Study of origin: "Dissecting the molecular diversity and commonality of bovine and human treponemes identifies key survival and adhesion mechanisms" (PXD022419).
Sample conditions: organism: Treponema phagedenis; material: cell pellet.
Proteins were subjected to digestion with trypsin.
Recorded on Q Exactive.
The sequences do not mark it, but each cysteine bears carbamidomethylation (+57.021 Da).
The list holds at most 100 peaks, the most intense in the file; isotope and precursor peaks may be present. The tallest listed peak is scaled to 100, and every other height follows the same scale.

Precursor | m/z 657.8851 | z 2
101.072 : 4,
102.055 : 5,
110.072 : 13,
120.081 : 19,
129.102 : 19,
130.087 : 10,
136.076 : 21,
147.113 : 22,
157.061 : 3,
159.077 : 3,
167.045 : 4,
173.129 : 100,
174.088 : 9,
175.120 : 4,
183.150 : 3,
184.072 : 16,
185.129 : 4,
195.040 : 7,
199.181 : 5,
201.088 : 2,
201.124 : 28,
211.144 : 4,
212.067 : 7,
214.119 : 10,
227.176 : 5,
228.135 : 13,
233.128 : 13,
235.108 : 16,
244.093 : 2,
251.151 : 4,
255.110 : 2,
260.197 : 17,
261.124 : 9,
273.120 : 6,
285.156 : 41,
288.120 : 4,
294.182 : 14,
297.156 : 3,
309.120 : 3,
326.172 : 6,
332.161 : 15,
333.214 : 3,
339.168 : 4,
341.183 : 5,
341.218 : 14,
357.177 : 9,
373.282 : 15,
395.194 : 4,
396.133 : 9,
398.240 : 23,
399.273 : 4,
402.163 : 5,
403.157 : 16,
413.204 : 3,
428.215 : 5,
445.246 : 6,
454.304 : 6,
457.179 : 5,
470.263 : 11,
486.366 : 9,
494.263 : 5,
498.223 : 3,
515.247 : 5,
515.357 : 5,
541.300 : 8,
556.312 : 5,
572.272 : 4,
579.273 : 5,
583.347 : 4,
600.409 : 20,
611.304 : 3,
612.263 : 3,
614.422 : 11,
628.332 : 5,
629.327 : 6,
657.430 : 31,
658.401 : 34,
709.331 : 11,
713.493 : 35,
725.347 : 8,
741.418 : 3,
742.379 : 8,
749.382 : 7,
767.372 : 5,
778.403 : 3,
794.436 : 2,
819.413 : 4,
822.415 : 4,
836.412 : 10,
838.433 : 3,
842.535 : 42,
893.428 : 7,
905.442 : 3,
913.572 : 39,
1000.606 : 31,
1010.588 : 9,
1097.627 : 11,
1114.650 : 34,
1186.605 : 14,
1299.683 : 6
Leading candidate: SLNSAEINLILK (99%)
Chemical formula: C58H103N15O19; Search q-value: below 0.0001
Peaks accounted for:
  102.055 imm(E)
  129.102 y(1)-H2O
  130.087 y(1)-NH3
  147.113 y(1)
  173.129 a(2)
  201.124 b(2)
  255.110 int. NSA-H2O
  260.197 y(2)
  273.120 int. NSA
  288.120 int. SAE
  297.156 b(3)-H2O
  339.168 int. EIN-H2O
  341.218 int. INL
  357.177 int. EIN
  373.282 y(3)
  402.163 int. NSAE
  428.215 int. AEIN
  454.304 int. INLI
  470.263 int. EINL
  486.366 y(4)
  600.409 y(5)
  713.493 y(6)
  842.535 y(7)
  913.572 y(8)
  1000.606 y(9)
  1097.627 y(10)-NH3
  1114.650 y(10)
Likely co-fragmented peptide: NNPYALIGLGHLHYDFK, 3+, precursor 658.01. Ions: y(2) 294.182, y(4) 572.272, y(5) 709.331, y(6) 822.415, y(10) 1186.605, y(11) 1299.683